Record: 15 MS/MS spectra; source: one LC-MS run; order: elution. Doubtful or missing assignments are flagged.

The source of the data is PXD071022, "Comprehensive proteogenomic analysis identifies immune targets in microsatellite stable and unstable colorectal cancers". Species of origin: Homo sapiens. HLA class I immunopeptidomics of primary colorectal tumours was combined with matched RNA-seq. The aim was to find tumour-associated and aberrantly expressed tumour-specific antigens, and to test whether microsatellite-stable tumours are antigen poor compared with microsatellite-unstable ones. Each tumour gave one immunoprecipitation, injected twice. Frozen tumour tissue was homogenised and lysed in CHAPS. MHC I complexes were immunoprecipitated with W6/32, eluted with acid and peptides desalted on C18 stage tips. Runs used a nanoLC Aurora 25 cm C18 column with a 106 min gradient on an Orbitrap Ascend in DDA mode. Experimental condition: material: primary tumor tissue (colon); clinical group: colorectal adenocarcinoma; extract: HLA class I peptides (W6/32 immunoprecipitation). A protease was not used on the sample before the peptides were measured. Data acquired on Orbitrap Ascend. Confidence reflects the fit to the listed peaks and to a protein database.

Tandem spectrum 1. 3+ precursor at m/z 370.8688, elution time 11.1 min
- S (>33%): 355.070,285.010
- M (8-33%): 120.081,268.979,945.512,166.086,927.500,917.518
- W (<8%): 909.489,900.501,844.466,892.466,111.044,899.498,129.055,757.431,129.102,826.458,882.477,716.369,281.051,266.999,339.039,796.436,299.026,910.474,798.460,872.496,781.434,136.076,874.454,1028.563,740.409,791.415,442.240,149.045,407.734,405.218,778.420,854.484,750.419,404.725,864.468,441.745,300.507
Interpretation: TKRKENSTF
Confidence: 0.90
Molecular formula: C47H79N15O16
Theoretical neutral mass: 1109.5829 Da
Precursor mass error: +1.5 ppm
Neutral mass: 1109.585 Da
Peak assignments: 166.086 is y1, 757.431 is b6, 844.466 is b7, 945.512 is b8, 740.409 is b6-NH3, 826.458 is b7-H2O, 927.500 is b8-H2O, 917.518 is a8, 120.081 is F immonium

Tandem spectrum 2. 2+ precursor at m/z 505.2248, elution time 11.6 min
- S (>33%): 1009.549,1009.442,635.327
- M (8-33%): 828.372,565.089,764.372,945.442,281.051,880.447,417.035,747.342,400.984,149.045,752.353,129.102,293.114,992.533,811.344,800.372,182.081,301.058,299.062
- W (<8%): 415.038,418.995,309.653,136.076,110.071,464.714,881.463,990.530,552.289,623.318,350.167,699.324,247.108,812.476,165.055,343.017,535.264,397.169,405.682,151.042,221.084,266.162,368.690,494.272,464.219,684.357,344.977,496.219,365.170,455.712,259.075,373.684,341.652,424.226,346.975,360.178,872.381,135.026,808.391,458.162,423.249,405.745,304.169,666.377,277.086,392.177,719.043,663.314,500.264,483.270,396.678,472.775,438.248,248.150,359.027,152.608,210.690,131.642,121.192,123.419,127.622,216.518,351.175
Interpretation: HKATNM[+15.9949]EY
Confidence: 0.99
Molecular formula: C42H64N12O15S
Theoretical neutral mass: 1008.4335 Da
Precursor mass error: +1.6 ppm
Neutral mass: 1008.435 Da
Peak assignments: 182.081 is y1, 458.162 is y3, 872.381 is y7, 266.162 is b2, 438.248 is b4, 552.289 is b5, 699.324 is b6, 350.167 is b6++, 828.372 is b7, 293.114 is y2-H2O, 248.150 is b2-H2O, 535.264 is b5-NH3, 635.327 is b6-CH4SO, 341.652 is b6-NH3++, 764.372 is b7-CH4SO, 811.344 is b7-NH3, 405.682 is b7-H2O++, 800.372 is a7, 496.219 is precursor-H2O++, 1009.442 is precursor, 110.071 is H immonium, 136.076 is Y immonium

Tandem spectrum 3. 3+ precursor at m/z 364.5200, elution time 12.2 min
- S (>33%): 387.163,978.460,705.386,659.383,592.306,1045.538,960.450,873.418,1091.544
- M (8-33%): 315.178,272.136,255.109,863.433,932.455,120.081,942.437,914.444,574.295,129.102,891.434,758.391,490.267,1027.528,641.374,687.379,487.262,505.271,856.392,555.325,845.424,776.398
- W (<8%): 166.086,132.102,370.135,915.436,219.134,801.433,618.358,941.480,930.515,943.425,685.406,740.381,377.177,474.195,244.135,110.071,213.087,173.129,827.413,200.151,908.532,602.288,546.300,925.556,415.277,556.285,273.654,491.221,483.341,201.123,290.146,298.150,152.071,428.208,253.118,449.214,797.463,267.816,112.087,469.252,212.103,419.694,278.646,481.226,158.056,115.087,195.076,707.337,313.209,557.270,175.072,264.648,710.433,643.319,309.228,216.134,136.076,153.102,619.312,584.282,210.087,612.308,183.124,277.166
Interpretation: DRDSKRDSL
Confidence: 0.99
Molecular formula: C42H74N16O18
Theoretical neutral mass: 1090.5367 Da
Precursor mass error: +1.3 ppm
Neutral mass: 1090.538 Da
Peak assignments: 132.102 is y1, 219.134 is y2, 490.267 is y4, 618.358 is y5, 705.386 is y6, 272.136 is b2, 387.163 is b3, 474.195 is b4, 602.288 is b5, 758.391 is b6, 873.418 is b7, 960.450 is b8, 201.123 is y2-H2O, 687.379 is y6-H2O, 255.109 is b2-NH3, 370.135 is b3-NH3, 584.282 is b5-H2O, 740.381 is b6-H2O, 856.392 is b7-NH3, 428.208 is b7-H2O++, 942.437 is b8-H2O, 943.425 is b8-NH3, 574.295 is a5, 845.424 is a7, 932.455 is a8, 1091.544 is precursor, 487.262 is internal-RDSK, 112.087 is R-NH3 immonium

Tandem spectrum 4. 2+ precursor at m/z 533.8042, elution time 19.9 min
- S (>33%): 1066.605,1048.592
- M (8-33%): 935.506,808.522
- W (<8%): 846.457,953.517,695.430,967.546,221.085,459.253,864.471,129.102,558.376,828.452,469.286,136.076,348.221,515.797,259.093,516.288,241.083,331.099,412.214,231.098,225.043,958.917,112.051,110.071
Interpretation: EELHRKAAL
Confidence: 0.99
Molecular formula: C46H79N15O14
Theoretical neutral mass: 1065.5931 Da
Precursor mass error: +0.7 ppm
Neutral mass: 1065.594 Da
Peak assignments: 558.376 is y5, 695.430 is y6, 348.221 is y6++, 808.522 is y7, 469.286 is y8++, 259.093 is b2, 864.471 is b7, 935.506 is b8, 241.083 is b2-H2O, 846.457 is b7-H2O, 459.253 is b8-H2O++, 231.098 is a2, 1066.605 is precursor, 110.071 is H immonium

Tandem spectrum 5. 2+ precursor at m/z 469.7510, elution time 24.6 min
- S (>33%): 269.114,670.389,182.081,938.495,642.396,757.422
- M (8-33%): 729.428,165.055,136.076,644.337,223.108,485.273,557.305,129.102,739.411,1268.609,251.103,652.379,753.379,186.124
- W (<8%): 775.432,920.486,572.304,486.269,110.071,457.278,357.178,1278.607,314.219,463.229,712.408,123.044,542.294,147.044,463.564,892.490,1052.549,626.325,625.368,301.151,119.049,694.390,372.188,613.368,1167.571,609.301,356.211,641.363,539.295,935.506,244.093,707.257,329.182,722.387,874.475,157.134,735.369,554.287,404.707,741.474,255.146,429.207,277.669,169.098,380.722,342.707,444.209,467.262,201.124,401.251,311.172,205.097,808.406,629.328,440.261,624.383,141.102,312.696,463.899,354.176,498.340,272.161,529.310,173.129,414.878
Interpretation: GKKGDAISY
Confidence: 0.95
Molecular formula: C41H67N11O14
Theoretical neutral mass: 937.4869 Da
Precursor mass error: +0.6 ppm
Neutral mass: 937.487 Da
Peak assignments: 182.081 is y1, 269.114 is y2, 753.379 is y7, 186.124 is b2, 314.219 is b3, 486.269 is b5, 557.305 is b6, 670.389 is b7, 757.422 is b8, 251.103 is y2-H2O, 735.369 is y7-H2O, 169.098 is b2-NH3, 539.295 is b6-H2O, 652.379 is b7-H2O, 739.411 is b8-H2O, 529.310 is a6, 642.396 is a7, 729.428 is a8, 938.495 is precursor, 173.129 is internal-IS-CO, 201.124 is internal-IS, 244.093 is internal-GDA, 272.161 is internal-AIS, 301.151 is internal-KGD, 357.178 is internal-GDAI, 372.188 is internal-KGDA, 136.076 is Y immonium

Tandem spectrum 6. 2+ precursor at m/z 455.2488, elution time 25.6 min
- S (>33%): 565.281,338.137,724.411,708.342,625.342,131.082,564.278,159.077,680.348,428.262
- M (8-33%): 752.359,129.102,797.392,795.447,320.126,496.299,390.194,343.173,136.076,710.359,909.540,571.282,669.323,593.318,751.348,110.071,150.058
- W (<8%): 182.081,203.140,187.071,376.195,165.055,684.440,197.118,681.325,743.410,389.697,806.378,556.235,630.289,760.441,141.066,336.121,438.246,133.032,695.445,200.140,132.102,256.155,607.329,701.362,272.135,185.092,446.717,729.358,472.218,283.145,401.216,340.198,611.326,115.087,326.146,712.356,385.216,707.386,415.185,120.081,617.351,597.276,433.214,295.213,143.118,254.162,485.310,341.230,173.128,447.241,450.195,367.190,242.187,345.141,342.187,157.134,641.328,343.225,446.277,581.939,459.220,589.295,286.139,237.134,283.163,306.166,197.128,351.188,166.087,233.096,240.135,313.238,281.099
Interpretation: no reliable match
Neutral mass: 908.483 Da
Seems to contain ions of: DAVERHAL [z=2] - 132.102 is y1, 187.071 is b2, 203.140 is y2, 286.139 is b3, 340.198 is y3, 415.185 is b4, 496.299 is y4, 571.282 is b5, 625.342 is y5, 708.342 is b6, 724.411 is y6, 795.447 is y7

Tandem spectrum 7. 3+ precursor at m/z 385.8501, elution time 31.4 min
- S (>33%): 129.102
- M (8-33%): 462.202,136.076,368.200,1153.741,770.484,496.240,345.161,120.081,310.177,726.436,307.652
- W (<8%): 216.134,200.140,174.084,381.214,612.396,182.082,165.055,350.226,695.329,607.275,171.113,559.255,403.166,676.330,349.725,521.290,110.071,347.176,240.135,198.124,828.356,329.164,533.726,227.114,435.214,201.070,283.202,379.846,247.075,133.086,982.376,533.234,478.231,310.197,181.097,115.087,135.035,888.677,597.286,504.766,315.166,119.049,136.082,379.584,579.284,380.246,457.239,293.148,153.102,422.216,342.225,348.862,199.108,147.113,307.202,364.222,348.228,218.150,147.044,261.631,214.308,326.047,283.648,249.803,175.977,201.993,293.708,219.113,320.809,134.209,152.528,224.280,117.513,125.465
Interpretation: SKMDPTDAKY
Confidence: 0.99
Molecular formula: C49H78N12O18S
Theoretical neutral mass: 1154.5278 Da
Precursor mass error: +0.6 ppm
Neutral mass: 1154.528 Da
Peak assignments: 182.082 is y1, 310.177 is y2, 381.214 is y3, 496.240 is y4, 597.286 is y5, 216.134 is b2, 347.176 is b3, 462.202 is b4, 559.255 is b5, 293.148 is y2-NH3, 478.231 is y4-H2O, 579.284 is y5-H2O, 676.330 is y6-H2O, 198.124 is b2-H2O, 199.108 is b2-NH3, 329.164 is b3-H2O, 828.356 is b8-H2O, 379.846 is precursor-H2O+++, 315.166 is internal-DAK, 136.076 is Y immonium

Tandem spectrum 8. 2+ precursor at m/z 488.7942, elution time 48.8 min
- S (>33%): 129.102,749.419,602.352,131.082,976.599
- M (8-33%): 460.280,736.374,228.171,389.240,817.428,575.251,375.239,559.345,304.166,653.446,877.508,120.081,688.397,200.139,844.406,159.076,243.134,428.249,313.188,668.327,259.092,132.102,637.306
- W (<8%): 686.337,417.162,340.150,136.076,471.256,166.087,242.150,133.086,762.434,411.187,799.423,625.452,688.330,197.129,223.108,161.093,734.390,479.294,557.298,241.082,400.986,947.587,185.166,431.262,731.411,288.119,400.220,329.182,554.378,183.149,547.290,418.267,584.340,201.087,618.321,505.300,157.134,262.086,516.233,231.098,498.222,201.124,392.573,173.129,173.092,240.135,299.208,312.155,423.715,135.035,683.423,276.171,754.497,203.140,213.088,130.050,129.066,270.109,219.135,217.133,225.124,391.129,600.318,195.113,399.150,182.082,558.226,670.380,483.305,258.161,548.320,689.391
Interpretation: VKFPSKSAL
Confidence: 0.98
Molecular formula: C46H77N11O12
Theoretical neutral mass: 975.5753 Da
Precursor mass error: -1.5 ppm
Neutral mass: 975.574 Da
Peak assignments: 132.102 is y1, 203.140 is y2, 418.267 is y4, 505.300 is y5, 602.352 is y6, 749.419 is y7, 877.508 is y8, 228.171 is b2, 375.239 is b3, 201.124 is y4-NH3++, 584.340 is y6-H2O, 731.411 is y7-H2O, 313.188 is internal-PSK, 400.220 is internal-PSKS, 471.256 is internal-PSKSA, 120.081 is F immonium
Probable second peptide in the scan: SAEEVAKEL [z=2] - 159.076 is b2, 288.119 is b3, 389.240 is y3, 417.162 is b4, 460.280 is y4, 516.233 is b5, 559.345 is y5, 817.428 is y7, 844.406 is b8

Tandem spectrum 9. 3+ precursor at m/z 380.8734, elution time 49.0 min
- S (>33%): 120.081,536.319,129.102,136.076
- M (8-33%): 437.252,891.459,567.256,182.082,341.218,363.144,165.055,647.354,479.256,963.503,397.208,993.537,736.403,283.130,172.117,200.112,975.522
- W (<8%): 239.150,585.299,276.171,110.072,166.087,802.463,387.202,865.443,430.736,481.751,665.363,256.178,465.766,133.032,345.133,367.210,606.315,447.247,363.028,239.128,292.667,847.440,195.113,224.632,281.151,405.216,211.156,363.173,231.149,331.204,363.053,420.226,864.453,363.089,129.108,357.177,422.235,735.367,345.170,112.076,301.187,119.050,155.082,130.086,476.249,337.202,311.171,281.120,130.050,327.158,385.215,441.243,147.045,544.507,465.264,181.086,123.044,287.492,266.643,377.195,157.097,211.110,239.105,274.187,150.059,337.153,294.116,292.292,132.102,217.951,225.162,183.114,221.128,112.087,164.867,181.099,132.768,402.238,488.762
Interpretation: FKEAEVRVY
Confidence: 0.99
Molecular formula: C53H81N13O15
Theoretical neutral mass: 1139.5975 Da
Precursor mass error: +0.8 ppm
Neutral mass: 1139.598 Da
Peak assignments: 182.082 is y1, 281.151 is y2, 437.252 is y3, 536.319 is y4, 665.363 is y5, 736.403 is y6, 865.443 is y7, 993.537 is y8, 276.171 is b2, 405.216 is b3, 476.249 is b4, 430.736 is b7++, 420.226 is y3-NH3, 647.354 is y5-H2O, 847.440 is y7-H2O, 975.522 is y8-H2O, 488.762 is y8-NH3++, 387.202 is b3-H2O, 256.178 is internal-VR, 112.087 is R-NH3 immonium, 120.081 is F immonium, 136.076 is Y immonium

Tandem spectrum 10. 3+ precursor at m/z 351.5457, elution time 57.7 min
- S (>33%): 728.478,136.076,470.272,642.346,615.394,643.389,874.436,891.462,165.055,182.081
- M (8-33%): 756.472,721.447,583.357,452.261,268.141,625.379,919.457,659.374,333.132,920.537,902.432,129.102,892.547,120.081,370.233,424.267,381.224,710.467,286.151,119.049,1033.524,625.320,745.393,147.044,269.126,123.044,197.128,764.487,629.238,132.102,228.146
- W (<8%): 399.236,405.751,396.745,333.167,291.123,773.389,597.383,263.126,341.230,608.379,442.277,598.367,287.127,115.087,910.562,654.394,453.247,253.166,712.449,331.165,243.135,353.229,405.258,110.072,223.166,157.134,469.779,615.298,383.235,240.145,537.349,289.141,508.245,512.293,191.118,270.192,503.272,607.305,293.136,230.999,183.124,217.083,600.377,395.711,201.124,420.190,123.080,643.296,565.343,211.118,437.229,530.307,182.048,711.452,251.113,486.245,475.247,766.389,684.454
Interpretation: ARLEKVHSL
Confidence: 0.80
Other possibilities: other 0.20
Neutral mass: 1051.615 Da
Peak assignments: 132.102 is y1, 583.357 is y5, 228.146 is b2, 341.230 is b3, 470.272 is b4, 598.367 is b5, 201.124 is y2-H2O, 565.343 is y5-H2O, 211.118 is b2-NH3, 452.261 is b4-H2O, 453.247 is b4-NH3, 442.277 is a4, 110.072 is H immonium

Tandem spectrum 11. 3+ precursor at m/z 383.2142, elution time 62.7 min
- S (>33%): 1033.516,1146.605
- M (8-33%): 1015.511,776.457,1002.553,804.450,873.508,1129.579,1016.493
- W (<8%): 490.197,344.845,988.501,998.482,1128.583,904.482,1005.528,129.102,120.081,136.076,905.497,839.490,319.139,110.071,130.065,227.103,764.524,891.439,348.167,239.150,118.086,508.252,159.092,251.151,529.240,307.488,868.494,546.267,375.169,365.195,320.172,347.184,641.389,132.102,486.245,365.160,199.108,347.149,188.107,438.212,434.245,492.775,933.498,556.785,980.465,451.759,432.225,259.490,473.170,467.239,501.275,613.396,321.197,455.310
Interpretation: VRAKWYPEV
Confidence: 0.90
Molecular formula: C55H82N14O13
Theoretical neutral mass: 1146.6186 Da
Precursor mass error: +1.9 ppm
Neutral mass: 1146.621 Da
Peak assignments: 118.086 is y1, 455.310 is b4, 641.389 is b5, 321.197 is b5++, 804.450 is b6, 239.150 is b2-NH3, 120.081 is b2-NH3++, 613.396 is a5, 776.457 is a6, 136.076 is Y immonium, 159.092 is W immonium
Probable second peptide in the scan: KMDDLNLHY [z=3] - 319.139 is y2, 375.169 is b3, 432.225 is y3, 490.197 is b4, 546.267 is y4

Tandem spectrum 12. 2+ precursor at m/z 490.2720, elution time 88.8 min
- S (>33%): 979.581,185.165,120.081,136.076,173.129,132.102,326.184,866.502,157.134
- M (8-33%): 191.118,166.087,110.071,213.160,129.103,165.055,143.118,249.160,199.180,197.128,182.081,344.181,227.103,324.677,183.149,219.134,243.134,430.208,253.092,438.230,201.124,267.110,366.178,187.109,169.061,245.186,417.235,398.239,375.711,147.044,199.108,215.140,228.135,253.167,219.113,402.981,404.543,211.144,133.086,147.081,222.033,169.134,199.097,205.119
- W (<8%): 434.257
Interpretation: unidentified
Neutral mass: 978.529 Da

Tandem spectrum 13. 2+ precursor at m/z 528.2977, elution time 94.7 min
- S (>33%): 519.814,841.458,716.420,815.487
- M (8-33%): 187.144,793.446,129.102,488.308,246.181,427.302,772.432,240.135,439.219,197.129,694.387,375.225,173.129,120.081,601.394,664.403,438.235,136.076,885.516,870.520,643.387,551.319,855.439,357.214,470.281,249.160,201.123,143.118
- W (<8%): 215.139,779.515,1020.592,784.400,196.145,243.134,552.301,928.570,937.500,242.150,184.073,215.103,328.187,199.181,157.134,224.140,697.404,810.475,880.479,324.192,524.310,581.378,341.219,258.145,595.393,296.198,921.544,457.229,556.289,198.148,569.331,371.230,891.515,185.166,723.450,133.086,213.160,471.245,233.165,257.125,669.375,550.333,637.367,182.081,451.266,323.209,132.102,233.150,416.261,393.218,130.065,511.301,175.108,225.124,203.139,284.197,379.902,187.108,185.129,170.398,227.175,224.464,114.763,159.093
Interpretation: TLFGSVIRY
Confidence: 0.98
Molecular formula: C50H78N12O13
Theoretical neutral mass: 1054.5811 Da
Precursor mass error: -0.3 ppm
Neutral mass: 1054.581 Da
Peak assignments: 182.081 is y1, 451.266 is y3, 550.333 is y4, 637.367 is y5, 694.387 is y6, 841.458 is y7, 215.139 is b2, 197.129 is b2-H2O, 187.144 is a2, 120.081 is F immonium, 136.076 is Y immonium
Probable second peptide in the scan: QLVDIIEKV [z=2] - 242.150 is b2, 246.181 is y2, 341.219 is b3, 375.225 is y3, 488.308 is y4, 569.331 is b5, 601.394 is y5, 716.420 is y6, 815.487 is y7, 928.570 is y8

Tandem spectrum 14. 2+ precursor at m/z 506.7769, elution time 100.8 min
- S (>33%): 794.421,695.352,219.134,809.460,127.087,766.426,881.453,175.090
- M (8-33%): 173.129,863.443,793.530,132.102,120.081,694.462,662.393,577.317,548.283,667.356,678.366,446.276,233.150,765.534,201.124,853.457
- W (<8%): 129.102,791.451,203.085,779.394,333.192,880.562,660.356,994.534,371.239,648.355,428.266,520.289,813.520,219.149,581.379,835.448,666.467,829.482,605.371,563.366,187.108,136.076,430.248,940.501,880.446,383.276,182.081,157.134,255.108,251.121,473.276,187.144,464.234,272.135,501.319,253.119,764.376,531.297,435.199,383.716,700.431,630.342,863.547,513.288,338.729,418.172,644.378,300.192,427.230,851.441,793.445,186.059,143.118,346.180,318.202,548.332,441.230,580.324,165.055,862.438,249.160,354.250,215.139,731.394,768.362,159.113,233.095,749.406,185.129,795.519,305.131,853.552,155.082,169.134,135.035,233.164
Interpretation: DRYIFVSL
Confidence: 0.95
Molecular formula: C48H73N11O13
Theoretical neutral mass: 1011.5389 Da
Precursor mass error: +0.3 ppm
Neutral mass: 1011.539 Da
Peak assignments: 132.102 is y1, 219.134 is y2, 318.202 is y3, 272.135 is b2, 435.199 is b3, 548.283 is b4, 695.352 is b5, 794.421 is b6, 881.453 is b7, 441.230 is b7++, 201.124 is y2-H2O, 300.192 is y3-H2O, 255.108 is b2-NH3, 418.172 is b3-NH3, 863.443 is b7-H2O, 520.289 is a4, 667.356 is a5, 766.426 is a6, 853.457 is a7, 580.324 is internal-RYIF, 120.081 is F immonium, 136.076 is Y immonium
Probable second peptide in the scan: AMFGKLMTI [z=2] - 203.085 is b2, 233.150 is y2, 605.371 is y5, 648.355 is b6, 662.393 is y6, 779.394 is b7, 809.460 is y7, 880.446 is b8, 940.501 is y8

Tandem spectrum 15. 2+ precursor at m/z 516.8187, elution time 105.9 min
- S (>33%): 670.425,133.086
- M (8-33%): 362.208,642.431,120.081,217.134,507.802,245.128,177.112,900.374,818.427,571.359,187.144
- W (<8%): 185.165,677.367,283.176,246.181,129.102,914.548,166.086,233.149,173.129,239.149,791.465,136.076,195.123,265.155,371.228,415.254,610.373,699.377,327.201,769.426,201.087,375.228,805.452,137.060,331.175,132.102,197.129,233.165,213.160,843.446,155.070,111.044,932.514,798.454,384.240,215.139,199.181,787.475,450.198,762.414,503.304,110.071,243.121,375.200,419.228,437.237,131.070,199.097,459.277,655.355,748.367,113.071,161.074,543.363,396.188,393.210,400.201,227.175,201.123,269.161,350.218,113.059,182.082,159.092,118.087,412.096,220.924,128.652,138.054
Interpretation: none found
Neutral mass: 1031.623 Da